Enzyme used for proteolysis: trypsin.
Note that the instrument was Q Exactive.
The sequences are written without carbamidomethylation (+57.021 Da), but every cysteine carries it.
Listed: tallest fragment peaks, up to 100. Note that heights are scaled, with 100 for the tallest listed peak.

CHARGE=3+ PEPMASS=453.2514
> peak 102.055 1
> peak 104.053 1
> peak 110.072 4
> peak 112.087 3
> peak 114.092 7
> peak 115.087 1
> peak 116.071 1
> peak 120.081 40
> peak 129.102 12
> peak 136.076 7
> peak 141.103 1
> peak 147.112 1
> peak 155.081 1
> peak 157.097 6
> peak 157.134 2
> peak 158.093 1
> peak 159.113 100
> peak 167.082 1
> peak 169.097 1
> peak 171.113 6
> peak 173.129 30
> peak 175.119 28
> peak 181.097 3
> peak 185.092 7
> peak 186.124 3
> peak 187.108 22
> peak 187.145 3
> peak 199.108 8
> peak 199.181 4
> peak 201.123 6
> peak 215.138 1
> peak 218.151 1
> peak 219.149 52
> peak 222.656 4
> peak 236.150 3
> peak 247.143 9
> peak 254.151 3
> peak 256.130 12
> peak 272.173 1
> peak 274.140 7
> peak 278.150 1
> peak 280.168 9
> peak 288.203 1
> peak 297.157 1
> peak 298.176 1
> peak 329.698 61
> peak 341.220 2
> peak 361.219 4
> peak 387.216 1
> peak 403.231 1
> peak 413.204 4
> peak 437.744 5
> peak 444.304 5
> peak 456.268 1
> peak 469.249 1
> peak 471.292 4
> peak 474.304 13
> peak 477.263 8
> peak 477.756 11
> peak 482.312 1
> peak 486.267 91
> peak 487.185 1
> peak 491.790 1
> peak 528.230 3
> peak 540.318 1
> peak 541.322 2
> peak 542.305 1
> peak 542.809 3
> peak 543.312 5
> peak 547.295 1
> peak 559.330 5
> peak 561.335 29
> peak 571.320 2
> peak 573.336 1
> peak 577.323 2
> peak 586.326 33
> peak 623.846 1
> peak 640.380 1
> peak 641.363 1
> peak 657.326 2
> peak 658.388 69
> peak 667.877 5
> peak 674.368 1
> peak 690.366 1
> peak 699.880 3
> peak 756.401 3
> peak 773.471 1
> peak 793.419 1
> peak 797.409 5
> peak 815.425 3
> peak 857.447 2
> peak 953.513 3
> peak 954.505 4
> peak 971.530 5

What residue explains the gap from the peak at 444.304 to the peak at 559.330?
A gap of 115.026 fits aspartate (D), residue mass 115.027.

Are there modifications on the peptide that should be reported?
No reportable modification.

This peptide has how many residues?
Residue count: 12.

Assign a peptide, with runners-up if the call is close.
SVSIPTVDDLRR (confidence 99%)

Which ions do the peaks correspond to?
175.119 y1, 444.304 y3, 222.656 y3(2+), 559.330 y4, 280.168 y4(2+), 387.216 y6(2+), 437.744 y7(2+), 971.530 y8, 486.267 y8(2+), 542.809 y9(2+), 586.326 y10(2+), 187.108 b2, 274.140 b3, 158.093 y1-NH3, 541.322 y4-H2O, 542.305 y4-NH3, 657.326 y5-NH3, 756.401 y6-NH3, 857.447 y7-NH3, 953.513 y8-H2O, 954.505 y8-NH3, 477.263 y8-H2O(2+), 477.756 y8-NH3(2+), 577.323 y10-H2O(2+), 169.097 b2-H2O, 256.130 b3-H2O, 159.113 a2, 171.113 internal-PT-CO, 173.129 internal-SI-CO, 181.097 internal-PT-H2O, 199.108 internal-PT, 201.123 internal-SI, 298.176 internal-SIP, 413.204 internal-PTVD, 528.230 internal-PTVDD, 112.087 imm. R-NH3
Apparently also in the isolation window: FVPSLSVR (2+, m/z 452.77): 247.143 b2, 361.219 y3, 474.304 y4, 561.335 y5, 658.388 y6